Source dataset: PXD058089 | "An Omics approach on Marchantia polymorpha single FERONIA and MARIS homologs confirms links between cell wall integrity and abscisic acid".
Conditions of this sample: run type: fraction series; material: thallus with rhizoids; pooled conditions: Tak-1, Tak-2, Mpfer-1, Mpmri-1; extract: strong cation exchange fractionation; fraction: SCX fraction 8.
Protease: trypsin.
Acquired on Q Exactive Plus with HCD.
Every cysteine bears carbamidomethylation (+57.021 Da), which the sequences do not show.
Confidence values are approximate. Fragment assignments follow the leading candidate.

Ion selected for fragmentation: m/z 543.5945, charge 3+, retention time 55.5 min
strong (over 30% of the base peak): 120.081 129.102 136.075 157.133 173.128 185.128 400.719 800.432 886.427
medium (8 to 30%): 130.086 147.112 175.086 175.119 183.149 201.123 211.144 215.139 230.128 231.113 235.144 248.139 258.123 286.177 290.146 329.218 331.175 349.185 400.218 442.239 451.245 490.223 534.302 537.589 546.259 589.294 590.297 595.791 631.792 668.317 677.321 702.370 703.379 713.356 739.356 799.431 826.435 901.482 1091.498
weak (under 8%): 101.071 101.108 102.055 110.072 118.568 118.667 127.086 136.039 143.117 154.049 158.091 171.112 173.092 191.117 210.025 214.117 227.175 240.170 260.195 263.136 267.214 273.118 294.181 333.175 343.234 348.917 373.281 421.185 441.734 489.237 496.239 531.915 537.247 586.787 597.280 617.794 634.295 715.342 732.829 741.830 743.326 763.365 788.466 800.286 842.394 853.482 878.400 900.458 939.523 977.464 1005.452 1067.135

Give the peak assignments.
y1+ (147.112), y2+ (349.185), y5+ (763.365), y6+ (878.400), y7+ (977.464), y7++ (489.237), y8+ (1091.498), y8++ (546.259), y9++ (595.791), y10++ (677.321), b11++ (741.830), y1-H2O+ (129.102), y1-NH3+ (130.086), y2-H2O+ (331.175), y8-H2O++ (537.247), y9-H2O++ (586.787), y10-H2O++ (668.317), b2-H2O+ (258.123), b3-H2O+ (421.185), b5-H2O+ (634.295), b10-H2O++ (631.792), b11-H2O++ (732.829), a1+ (101.071), a2+ (248.139), parent-H2O+++ (537.589), immonium K (101.108), immonium E (102.055), immonium F (120.081), immonium Y (136.075)

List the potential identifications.
  QFYVNVDREEW(+15.99)K | 90%

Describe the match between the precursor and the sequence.
m/z calculated: 543.5950. Resulting error: -0.9 ppm.

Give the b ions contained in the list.
b11.